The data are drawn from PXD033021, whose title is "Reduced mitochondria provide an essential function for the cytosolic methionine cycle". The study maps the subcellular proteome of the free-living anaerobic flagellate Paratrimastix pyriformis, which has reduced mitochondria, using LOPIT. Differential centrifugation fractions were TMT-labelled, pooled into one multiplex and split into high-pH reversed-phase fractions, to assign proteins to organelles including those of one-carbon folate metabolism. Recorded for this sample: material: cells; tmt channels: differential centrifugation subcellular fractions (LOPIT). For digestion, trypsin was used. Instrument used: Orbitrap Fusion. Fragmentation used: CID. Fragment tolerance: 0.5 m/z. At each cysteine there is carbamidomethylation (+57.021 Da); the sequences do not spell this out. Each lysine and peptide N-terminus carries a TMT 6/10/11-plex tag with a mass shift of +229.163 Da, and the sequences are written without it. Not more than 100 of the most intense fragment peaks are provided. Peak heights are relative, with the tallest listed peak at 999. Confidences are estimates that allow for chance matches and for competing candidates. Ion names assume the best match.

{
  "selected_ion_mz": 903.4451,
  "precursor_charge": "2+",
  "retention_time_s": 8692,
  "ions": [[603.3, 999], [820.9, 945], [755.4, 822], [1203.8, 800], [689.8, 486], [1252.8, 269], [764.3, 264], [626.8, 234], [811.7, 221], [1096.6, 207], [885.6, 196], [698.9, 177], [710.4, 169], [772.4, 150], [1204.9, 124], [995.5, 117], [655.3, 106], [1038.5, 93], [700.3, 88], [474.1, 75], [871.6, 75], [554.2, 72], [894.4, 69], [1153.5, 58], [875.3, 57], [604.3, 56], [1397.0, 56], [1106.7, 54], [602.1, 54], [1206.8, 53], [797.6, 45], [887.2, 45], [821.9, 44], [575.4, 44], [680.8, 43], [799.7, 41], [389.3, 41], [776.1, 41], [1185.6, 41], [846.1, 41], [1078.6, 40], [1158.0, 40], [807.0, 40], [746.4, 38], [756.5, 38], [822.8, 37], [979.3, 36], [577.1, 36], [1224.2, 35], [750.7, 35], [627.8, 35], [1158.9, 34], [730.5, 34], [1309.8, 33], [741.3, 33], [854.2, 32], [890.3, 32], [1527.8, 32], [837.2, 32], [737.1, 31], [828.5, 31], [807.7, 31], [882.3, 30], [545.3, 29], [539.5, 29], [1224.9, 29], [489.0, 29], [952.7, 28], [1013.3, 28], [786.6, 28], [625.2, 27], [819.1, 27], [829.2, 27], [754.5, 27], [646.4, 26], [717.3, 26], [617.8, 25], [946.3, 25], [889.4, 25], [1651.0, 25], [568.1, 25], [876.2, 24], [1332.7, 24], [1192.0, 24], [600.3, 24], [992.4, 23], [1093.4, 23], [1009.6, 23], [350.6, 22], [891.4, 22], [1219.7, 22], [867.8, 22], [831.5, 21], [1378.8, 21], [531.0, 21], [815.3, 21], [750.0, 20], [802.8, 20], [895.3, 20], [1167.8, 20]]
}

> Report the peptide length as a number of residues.
Peptide length = 15 residues.

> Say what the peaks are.
b2 474.1, y5 554.2, a3 575.4, b3 603.3, b3 13C 604.3, b4 700.3, y7 710.4, b5 797.6, y8 811.7, b7 995.5, y10 1009.6, b8-H2O 1078.6, b8 1096.6, y11 1106.7, b9 1153.5, y12-H2O 1185.6, y12 1203.8, y12 13C 1204.9, b10 1252.8, b11 1309.8, y13 1332.7, b12-H2O 1378.8, b13 1527.8

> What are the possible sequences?
DEEPPPTTGVGSMLF 0.99

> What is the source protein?
Pollen coat oleosin-glycine rich protein (PAPYR_2885, A0ABQ8USG3), residues 243 to 257.